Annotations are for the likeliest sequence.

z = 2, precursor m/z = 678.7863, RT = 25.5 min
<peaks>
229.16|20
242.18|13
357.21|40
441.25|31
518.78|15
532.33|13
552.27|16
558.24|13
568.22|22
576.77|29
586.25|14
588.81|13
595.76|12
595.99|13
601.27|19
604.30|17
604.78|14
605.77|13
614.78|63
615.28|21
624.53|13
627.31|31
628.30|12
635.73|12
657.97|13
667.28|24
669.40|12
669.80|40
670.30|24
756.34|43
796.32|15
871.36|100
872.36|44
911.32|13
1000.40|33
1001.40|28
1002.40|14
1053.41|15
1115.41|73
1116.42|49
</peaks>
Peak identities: {"441.25": "y3 +HVW", "627.31": "y5 +DA", "756.34": "y6 +E", "871.36": "y7 +D", "1000.40": "y8 +E", "1115.41": "y9 +D", "558.24": "y9^2", "614.78": "y10^2 +L", "242.18": "b3 +AGL", "357.21": "b4 +D", "601.27": "b6 +ED", "1053.41": "b10", "576.77": "b11^2 +V", "669.80": "precursor-H2O^2", "628.30": "y5 iso1", "872.36": "y7 iso1", "1116.42": "y9 iso1"}
Rank 1: AGLDEDEDAHVW (99%)
Modified residues: none | Calculated mass: 1355.5630 Da | Precursor error: -3.6 ppm | Matched intensity: 64% | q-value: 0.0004 | Neutral mass: 1355.558 Da | Order not fixed by the main ion series: A1-G2, D8-A9

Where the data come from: The sample was sourced from Homo sapiens. Sample conditions: material: neural retina; clinical group: healthy (no visual impairment). The protease here was chymotrypsin. The mass spectrometer used for acquisition was timsTOF Pro 2. MS2 resolution: low (0.5 m/z tolerance).